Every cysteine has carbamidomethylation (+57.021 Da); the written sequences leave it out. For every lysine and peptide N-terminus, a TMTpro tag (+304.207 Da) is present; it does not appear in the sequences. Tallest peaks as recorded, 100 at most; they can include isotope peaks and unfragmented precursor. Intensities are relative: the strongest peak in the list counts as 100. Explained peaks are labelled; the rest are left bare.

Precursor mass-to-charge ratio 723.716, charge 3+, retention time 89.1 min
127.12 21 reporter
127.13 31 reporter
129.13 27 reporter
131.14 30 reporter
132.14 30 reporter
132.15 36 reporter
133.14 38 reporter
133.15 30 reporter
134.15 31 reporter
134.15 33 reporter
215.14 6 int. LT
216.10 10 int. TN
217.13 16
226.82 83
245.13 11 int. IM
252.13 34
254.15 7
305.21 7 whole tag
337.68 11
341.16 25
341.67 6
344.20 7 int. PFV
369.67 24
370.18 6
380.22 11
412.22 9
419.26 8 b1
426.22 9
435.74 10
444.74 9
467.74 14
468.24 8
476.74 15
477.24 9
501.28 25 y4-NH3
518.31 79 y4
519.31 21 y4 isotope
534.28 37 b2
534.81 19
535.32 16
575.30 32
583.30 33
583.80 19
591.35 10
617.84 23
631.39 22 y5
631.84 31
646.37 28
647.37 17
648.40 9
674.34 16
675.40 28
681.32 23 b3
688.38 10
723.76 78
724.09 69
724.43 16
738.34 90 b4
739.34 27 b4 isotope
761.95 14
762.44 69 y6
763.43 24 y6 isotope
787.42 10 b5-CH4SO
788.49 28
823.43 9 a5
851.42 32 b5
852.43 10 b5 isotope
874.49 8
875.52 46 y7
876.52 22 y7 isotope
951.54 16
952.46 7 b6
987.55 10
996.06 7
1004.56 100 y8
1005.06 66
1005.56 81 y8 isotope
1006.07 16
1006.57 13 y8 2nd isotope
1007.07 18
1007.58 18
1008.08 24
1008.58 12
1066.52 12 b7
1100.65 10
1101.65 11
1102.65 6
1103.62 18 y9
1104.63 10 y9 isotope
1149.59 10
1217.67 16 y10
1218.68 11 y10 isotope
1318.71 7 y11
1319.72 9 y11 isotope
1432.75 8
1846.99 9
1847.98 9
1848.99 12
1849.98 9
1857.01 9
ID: NDM[+15.9949]GLTNVEIMIPFVR
Probability: 99%
PTMs: oxidation on M3
Molecular formula: C89[13C]7H158N22[15N]2O28S2
Calculated monoisotopic mass: 2168.1294 Da
Bonds covered: 12 of 15
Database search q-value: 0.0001
Precursor neutral mass: 2168.126 Da
Order not fixed by the main ion series: P13-R16

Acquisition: The proteins had been digested by trypsin. Measured on Orbitrap Fusion Lumos.